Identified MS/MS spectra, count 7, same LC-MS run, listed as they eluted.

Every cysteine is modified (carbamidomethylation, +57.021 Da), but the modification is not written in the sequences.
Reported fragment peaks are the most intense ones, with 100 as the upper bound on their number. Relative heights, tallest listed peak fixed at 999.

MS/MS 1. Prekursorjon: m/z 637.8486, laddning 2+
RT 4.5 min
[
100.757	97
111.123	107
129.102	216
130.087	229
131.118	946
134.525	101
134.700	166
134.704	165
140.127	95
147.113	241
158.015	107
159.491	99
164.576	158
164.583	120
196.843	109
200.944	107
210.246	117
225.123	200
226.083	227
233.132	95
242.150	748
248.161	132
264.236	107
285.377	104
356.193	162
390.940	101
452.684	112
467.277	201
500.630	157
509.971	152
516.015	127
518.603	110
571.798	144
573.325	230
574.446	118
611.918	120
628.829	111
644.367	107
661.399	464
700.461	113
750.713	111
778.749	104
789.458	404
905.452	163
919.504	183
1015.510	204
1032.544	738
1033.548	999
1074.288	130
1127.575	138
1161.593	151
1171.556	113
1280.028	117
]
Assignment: LQNEQTERKK with an M+1 precursor (almost certain, 99%)
PTMs: none; Formula: C52H92N18O19; Bond coverage: 5 of 9
Assigned peaks: y1-H2O = 129.102, y1-NH3 = 130.087, y1 = 147.113, b2-NH3 = 225.123, b2 = 242.150, b3 = 356.193, y9-H2O 2+ = 571.798, precursor-NH3 2+ = 628.829, y5-NH3 = 644.367, y5 = 661.399, y6 = 789.458, y8-NH3 = 1015.510, y8 = 1032.544, y8 isotope = 1033.548, b9 = 1127.575

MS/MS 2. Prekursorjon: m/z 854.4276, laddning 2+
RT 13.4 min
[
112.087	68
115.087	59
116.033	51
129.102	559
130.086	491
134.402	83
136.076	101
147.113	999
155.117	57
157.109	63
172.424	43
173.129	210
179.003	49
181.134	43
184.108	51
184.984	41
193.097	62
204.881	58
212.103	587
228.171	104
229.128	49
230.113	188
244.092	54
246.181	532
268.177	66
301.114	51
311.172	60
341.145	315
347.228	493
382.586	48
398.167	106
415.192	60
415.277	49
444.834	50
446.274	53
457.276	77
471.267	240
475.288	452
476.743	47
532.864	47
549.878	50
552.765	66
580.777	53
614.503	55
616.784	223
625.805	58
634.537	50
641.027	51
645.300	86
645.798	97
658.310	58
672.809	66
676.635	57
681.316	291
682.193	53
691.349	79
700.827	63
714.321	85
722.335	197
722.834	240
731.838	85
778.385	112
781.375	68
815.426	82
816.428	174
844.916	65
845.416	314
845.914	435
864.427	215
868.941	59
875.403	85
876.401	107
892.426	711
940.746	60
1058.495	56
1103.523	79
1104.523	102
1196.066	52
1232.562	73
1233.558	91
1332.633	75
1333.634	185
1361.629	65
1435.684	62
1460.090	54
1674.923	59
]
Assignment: RKGEGYSNPNEGATVK with an M+1 precursor (almost certain, 99%)
PTMs: none; Formula: C71H115N23O26; Bond coverage: 10 of 15
Assigned peaks: Imm-R-NH3 = 112.087, y1-H2O = 129.102, y1-NH3 = 130.086, Imm-Y = 136.076, y1 = 147.113, int NP-CO = 184.108, int NP = 212.103, y2-H2O = 228.171, int GAT = 230.113, int NE = 244.092, y2 = 246.181, b2-NH3 = 268.177, int NEG = 301.114, int PNE = 341.145, y3 = 347.228, int PNEG = 398.167, y5-H2O = 457.276, b4 = 471.267, y5 = 475.288, b11 2+ = 616.784, b12 2+ = 645.300, b12 2+ isotope = 645.798, b6 = 691.349, b14-H2O 2+ = 722.335, b14-H2O 2+ isotope = 722.834, b7 = 778.385, y8 = 815.426, y8 isotope = 816.428, precursor-H2O 2+ = 844.916, precursor-NH3 2+ = 845.416, precursor-NH3 2+ isotope = 845.914, a8 = 864.427, b8-NH3 = 875.403, b8-NH3 isotope = 876.401, b8 = 892.426, b10 = 1103.523, b10 isotope = 1104.523, b11 = 1232.562, b11 isotope = 1233.558

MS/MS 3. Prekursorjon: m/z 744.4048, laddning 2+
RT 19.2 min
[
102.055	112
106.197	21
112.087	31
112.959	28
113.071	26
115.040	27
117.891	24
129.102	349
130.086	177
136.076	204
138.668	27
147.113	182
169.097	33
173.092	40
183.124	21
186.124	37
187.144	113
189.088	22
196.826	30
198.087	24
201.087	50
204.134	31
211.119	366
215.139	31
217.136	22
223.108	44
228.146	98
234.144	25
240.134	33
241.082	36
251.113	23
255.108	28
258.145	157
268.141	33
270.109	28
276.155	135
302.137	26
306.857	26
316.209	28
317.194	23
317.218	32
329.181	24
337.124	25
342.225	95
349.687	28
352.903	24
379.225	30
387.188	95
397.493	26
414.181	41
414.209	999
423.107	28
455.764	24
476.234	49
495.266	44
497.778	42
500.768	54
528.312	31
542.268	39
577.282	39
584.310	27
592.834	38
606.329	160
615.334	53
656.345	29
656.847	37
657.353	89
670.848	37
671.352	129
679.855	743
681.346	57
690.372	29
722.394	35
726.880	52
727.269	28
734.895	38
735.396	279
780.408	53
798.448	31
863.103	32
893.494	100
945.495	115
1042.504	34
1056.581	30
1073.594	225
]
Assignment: ARADQRVLTAEEK with an M+1 precursor (almost certain, 99%)
PTMs: none; Formula: C61H107N21O22; Bond coverage: 9 of 12
Assigned peaks: Imm-E = 102.055, Imm-R-NH3 = 112.087, y1-H2O = 129.102, y1-NH3 = 130.086, y1 = 147.113, int TA = 173.092, int LT-CO = 187.144, int AE = 201.087, b2-NH3 = 211.119, int LT = 215.139, b2 = 228.146, y2-H2O = 258.145, y2 = 276.155, int TAE = 302.137, b6 2+ = 349.687, y3-H2O = 387.188, b4 = 414.209, b8 2+ = 455.764, y4 = 476.234, b9-NH3 2+ = 497.778, b5 = 542.268, y5 = 577.282, b11 2+ = 606.329, b12 2+ = 670.848, b12 2+ isotope = 671.352, b6-NH3 = 681.346, y6 = 690.372, precursor-H2O 2+ = 734.895, precursor-NH3 2+ = 735.396, b7-NH3 = 780.408, b8-NH3 = 893.494, y9 = 1073.594

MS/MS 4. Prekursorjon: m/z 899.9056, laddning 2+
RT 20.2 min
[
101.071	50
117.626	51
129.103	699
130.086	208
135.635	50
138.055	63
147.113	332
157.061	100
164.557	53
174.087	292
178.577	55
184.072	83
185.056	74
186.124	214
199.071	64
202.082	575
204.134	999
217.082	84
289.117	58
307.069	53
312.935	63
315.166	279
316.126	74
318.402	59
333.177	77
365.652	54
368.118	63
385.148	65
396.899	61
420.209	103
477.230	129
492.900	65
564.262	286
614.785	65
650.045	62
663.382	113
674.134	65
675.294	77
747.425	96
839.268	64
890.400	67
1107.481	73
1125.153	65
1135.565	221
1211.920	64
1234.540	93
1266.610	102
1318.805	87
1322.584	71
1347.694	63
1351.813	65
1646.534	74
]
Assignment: NSNSEMTSRVQSGSEGK with an M+1 precursor (almost certain, 99%)
PTMs: none; Formula: C68H116N24O31S; Bond coverage: 10 of 16
Assigned peaks: Imm-Q = 101.071, y1-H2O = 129.103, y1-NH3 = 130.086, y1 = 147.113, a2 = 174.087, b2-H2O = 184.072, b2-NH3 = 185.056, y2-H2O = 186.124, int SE-H2O = 199.071, b2 = 202.082, y2 = 204.134, int SE = 217.082, int SNS = 289.117, y3-H2O = 315.166, b3 = 316.126, y3 = 333.177, b4-H2O = 385.148, y4 = 420.209, y5 = 477.230, y6 = 564.262, y7-NH3 = 675.294, precursor-H2O 2+ = 890.400, y11 = 1135.565, b11 = 1234.540, y12 = 1266.610

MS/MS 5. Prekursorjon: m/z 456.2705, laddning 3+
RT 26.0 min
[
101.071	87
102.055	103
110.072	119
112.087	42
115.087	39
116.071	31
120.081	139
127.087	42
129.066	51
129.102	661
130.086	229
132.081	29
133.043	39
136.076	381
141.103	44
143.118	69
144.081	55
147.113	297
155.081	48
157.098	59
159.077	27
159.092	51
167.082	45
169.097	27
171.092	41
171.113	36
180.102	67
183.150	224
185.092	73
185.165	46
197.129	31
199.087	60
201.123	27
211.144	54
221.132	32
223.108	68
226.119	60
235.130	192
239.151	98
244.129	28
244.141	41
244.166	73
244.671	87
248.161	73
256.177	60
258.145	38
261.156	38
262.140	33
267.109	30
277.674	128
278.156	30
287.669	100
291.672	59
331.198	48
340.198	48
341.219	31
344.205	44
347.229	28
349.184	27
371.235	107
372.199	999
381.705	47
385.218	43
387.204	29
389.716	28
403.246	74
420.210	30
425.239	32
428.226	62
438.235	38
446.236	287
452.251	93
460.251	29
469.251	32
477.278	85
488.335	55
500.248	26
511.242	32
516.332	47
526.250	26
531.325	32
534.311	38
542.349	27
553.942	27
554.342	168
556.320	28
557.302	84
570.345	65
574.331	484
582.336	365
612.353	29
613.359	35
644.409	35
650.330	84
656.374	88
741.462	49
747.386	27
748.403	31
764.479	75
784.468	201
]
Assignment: RSQPLPIPSSRK with an M+1 precursor (almost certain, 99%)
PTMs: none; Formula: C59H104N20O17; Bond coverage: 8 of 11
Assigned peaks: Imm-Q = 101.071, Imm-R-NH3 = 112.087, y1-H2O = 129.102, y1-NH3 = 130.086, y1 = 147.113, b4 2+ = 235.130, b2 = 244.141, y5 2+ = 287.669, b5 2+ = 291.672, b6 2+ = 340.198, b3 = 372.199, int PSSR = 428.226, y4-NH3 = 460.251, b4 = 469.251, y4 = 477.278, a5 = 554.342, y5-H2O = 556.320, y5-NH3 = 557.302, y5 = 574.331, b5 = 582.336, y7 = 784.468

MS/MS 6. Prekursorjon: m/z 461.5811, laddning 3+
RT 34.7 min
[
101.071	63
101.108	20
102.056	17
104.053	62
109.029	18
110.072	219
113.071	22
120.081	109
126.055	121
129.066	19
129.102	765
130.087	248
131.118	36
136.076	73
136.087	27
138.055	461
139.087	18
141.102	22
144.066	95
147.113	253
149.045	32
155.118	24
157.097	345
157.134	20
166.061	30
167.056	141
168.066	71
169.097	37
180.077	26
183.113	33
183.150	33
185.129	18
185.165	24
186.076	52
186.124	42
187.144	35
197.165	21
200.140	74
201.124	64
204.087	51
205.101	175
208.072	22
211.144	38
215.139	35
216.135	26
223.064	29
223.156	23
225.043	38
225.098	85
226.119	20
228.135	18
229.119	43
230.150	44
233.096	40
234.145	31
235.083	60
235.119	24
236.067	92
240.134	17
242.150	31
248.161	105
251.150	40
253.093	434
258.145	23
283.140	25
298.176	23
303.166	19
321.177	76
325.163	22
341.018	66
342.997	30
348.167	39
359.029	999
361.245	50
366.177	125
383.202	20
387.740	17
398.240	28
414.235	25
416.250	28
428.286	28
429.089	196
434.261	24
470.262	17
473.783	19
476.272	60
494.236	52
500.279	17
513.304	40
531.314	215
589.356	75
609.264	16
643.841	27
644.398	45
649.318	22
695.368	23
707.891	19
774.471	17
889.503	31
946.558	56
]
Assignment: DHLQN[Deamidated]GKLDLTK (almost certain, 99%)
PTMs: deamidation on N5; Formula: C59H99N17O21; Precursor error: +1.0 ppm; Bond coverage: 9 of 11
Assigned peaks: Imm-Q = 101.071, Imm-K = 101.108, Imm-H = 110.072, y1-H2O = 129.102, y1-NH3 = 130.087, y1 = 147.113, a2 = 225.098, y2-H2O = 230.150, b2-H2O = 235.083, y2 = 248.161, b2 = 253.093, b3-H2O = 348.167, y3 = 361.245, b3 = 366.177, y7 2+ = 387.740, int N[Deamidated]GKL = 414.235, y4 = 476.272, b4 = 494.236, y9-H2O 2+ = 500.279, y5 = 589.356, b5 = 609.264, y7 = 774.471, y8 = 889.503

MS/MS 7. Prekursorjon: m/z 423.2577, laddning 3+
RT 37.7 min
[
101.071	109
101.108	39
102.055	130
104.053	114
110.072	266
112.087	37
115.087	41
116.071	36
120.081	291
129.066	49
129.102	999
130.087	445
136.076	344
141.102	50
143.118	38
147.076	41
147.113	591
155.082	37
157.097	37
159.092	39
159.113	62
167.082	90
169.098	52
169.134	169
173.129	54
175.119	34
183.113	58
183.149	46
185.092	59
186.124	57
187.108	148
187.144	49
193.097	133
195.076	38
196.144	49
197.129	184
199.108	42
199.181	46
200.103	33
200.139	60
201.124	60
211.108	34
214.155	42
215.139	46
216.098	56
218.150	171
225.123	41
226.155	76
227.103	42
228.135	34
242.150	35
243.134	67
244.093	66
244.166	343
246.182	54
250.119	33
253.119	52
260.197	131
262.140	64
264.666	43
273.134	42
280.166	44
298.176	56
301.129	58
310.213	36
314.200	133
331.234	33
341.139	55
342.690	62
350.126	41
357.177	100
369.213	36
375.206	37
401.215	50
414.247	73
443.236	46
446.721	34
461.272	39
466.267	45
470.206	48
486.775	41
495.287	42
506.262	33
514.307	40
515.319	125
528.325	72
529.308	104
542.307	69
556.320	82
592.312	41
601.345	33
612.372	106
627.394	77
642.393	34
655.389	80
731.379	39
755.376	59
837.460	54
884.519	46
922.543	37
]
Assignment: VSARQLPPSIAK with an M+1 precursor (almost certain, 99%)
PTMs: none; Formula: C56H99N17O16; Bond coverage: 8 of 11
Assigned peaks: Imm-Q = 101.071, Imm-K = 101.108, Imm-R-NH3 = 112.087, y1-H2O = 129.102, y1-NH3 = 130.087, y1 = 147.113, a2 = 159.113, b2-H2O = 169.098, b2 = 187.108, y2-H2O = 200.139, y2-NH3 = 201.124, y2 = 218.150, y6-NH3 2+ = 298.176, y3 = 331.234, int PSIA = 369.213, b4 = 414.247, int SARQ = 443.236, int PPSIA = 466.267, a5 = 514.307, y5 = 515.319, b5 = 542.307, y6 = 612.372, a6 = 627.394, b6 = 655.389

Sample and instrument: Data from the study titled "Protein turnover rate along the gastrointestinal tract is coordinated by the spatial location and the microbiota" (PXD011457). The sample comes from Mus musculus. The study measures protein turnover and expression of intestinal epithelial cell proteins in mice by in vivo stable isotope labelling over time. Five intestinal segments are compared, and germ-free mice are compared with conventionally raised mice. Protein cleavage by trypsin. MS/MS fragmentation: HCD.